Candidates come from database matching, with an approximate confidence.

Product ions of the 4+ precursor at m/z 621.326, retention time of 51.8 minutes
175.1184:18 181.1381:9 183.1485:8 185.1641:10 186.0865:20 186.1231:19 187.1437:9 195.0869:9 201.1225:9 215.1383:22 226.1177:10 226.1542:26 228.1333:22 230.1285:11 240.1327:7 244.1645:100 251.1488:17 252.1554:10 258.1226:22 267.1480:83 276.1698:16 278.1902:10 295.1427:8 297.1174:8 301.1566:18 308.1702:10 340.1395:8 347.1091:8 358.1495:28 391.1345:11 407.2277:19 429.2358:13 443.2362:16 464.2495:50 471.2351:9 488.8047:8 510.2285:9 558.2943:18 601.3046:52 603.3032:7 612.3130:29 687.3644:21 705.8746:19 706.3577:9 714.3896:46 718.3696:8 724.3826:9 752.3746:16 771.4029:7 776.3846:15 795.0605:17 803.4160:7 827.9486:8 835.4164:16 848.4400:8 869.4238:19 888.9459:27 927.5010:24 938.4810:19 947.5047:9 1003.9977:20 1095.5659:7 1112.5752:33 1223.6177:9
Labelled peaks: 244.1645 [y2] | 267.1480 [a2] | 601.3046 [y5] | 464.2495 [y4] | 714.3896 [y6] | 1112.5752 [y10] | 612.3130 [b10-H2O^2+] | 358.1495 [internal HGY] | 226.1542 [y2-H2O] | 927.5010 [y8] | 228.1333 [internal VQ] | 258.1226 [internal WA] | 186.0865 [internal QG] | 186.1231 [internal KG] | 407.2277 [y3] | 705.8746 [y13^2+] | 301.1566 [y5^2+] | 251.1488 [internal LH] | 276.1698 [internal FK] | 443.2362 [b7^2+] | 230.1285 [internal WA-CO] | 308.1702 [internal LHG] | 195.0869 [internal HG] | 471.2351 [internal LHGY] | 295.1427 [b2]
Best hit: FFKGNKYWAVQGQNVLHGYPK as its M+1 isotope [probable, 85%]
PTMs: none | Calculated monoisotopic mass: 2480.2753 Da | Organism: Homo sapiens | Precursor neutral mass: 2481.275 Da (M+1 peak)

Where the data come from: This one is from Homo sapiens. Conditions of this sample: strain: MDA-MB-231; material: conditioned medium (secretome); method: SILAC, Q Exactive. For digestion, trypsin was used. These are HCD spectra.